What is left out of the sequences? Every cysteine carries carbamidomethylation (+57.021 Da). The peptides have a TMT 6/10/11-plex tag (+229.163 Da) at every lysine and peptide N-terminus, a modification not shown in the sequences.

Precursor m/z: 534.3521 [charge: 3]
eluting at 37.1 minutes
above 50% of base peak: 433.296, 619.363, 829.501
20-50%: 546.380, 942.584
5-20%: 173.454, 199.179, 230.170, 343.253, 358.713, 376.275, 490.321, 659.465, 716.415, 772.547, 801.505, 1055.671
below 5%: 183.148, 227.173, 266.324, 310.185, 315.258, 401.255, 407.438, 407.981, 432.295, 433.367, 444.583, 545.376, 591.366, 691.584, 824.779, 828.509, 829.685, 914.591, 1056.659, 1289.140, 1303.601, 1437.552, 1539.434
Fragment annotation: y1 +K 376.275, y2 +G 433.296, y3 +L 546.380, y4 +L 659.465, y5 +L 772.547, b1 +I 343.253, b2 +F 490.321, b3 +E 619.363, b4 +P 716.415, b5 +I 829.501, b6 +L 942.584, b7 +L 1055.671, a1 315.258, a3 591.366, a5 801.505, a6 914.591, internal IL-CO 199.179, internal IL 227.173, whole tag 230.170
Rank 1: IFEPILLLGK (confidence 99%)
Calculated monoisotopic mass: 1600.0369 Da; Mass error: -1.5 ppm; Matched intensity: 88%; Bond coverage: 9 of 9; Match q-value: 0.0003; Residues the ladder does not order: none

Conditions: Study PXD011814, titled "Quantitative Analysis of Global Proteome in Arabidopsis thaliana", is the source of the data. Biological source: Arabidopsis thaliana. Proteins were proteolysed with trypsin. Spectra from Q Exactive, fragmentation method HCD.